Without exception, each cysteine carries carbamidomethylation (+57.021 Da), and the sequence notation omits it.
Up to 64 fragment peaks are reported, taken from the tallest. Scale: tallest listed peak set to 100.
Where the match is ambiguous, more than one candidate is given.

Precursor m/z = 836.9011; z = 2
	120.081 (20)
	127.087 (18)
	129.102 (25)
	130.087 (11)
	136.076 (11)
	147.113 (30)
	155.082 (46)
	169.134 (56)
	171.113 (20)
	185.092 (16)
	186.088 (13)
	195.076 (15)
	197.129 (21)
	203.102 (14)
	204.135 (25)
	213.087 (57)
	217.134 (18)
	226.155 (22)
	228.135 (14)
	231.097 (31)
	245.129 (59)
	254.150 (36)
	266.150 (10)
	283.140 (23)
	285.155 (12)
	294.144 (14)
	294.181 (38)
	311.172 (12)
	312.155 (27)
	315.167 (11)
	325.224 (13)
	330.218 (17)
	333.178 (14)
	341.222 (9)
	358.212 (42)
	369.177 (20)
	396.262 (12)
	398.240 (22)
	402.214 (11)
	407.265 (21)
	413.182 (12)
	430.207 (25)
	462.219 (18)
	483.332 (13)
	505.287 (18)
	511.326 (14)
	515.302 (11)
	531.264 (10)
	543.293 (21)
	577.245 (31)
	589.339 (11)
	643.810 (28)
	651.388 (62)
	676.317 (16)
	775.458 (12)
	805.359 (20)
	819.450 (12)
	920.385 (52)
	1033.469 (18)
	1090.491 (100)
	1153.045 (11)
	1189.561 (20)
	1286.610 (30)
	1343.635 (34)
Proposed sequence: ETVGPVGIDEVDEEGK
Probability: 99%
Elemental formula: C70H113N17O30
Calculated mass: 1671.7839 Da
Mass error: +2.2 ppm
Bond coverage: 14 of 15
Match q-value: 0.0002
Matched peaks: y1+ at 147.113; y2+ at 204.135; y3+ at 333.178; y4+ at 462.219; y5+ at 577.245; y6+ at 676.317; y7+ at 805.359; y8+ at 920.385; y9+ at 1033.469; y10+ at 1090.491; y11+ at 1189.561; y12+ at 1286.610; y12++ at 643.810; y13+ at 1343.635; b2+ at 231.097; y1-H2O+ at 129.102; y1-NH3+ at 130.087; y3-H2O+ at 315.167; b2-H2O+ at 213.087; b3-H2O+ at 312.155; b4-H2O+ at 369.177; a2+ at 203.102; internal-GP-CO at 127.087; internal-GP at 155.082; internal-PV-CO at 169.134; internal-GI at 171.113; internal-PV at 197.129; internal-VGP at 254.150; internal-GPVG at 311.172

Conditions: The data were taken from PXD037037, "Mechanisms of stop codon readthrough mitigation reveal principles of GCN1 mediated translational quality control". Species in the dataset: Caenorhabditis elegans and Homo sapiens. The proteins were cleaved with trypsin. The peptide ions were fragmented by HCD; the mass spectrometer was Q Exactive HF.